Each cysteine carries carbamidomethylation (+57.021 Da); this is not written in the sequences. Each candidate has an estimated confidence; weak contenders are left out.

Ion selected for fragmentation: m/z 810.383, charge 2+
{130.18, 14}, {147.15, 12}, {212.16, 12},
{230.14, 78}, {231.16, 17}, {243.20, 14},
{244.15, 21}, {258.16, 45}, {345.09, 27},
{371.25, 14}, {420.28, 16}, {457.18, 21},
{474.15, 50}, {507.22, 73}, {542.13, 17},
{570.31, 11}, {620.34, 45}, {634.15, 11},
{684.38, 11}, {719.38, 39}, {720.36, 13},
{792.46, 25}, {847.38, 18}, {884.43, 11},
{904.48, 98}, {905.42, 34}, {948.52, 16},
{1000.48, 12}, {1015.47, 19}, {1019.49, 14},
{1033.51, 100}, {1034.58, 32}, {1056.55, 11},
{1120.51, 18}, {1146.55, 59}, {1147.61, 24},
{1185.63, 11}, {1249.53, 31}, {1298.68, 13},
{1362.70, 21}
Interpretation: DDNELEGQVISCLK
Certainty: 99%
Modified residues: only the fixed ones; Chemical formula: C66H110N18O27S; Theoretical neutral mass: 1618.7509 Da; Explained intensity: 63%; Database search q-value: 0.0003; Protein match: Golgi apparatus protein 1 (glg1a, A0A8M1PU45); Position in protein: 929-942; Neutral mass: 1618.751 Da
Ions assigned: y1 at 147.15, y3 at 420.28, y4 at 507.22, y5 at 620.34, y6 at 719.38, y7 at 847.38, y8 at 904.48, y9 at 1033.51, y10 at 1146.55, b3 at 345.09, b4 at 474.15, b9 at 1000.48, y2-NH3 at 243.20, y9-H2O at 1015.47, b4-NH3 at 457.18, b5-NH3 at 570.31, y6 isotope at 720.36, y8 isotope at 905.42, y9 isotope at 1034.58, y10 isotope at 1147.61

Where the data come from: Taxon: Danio rerio. Experimental condition: material: extracellular vesicles. enzyme=trypsin. Fragment spectra were generated by HCD and measured on LTQ Orbitrap. Fragment m/z values are accurate only to about 0.5.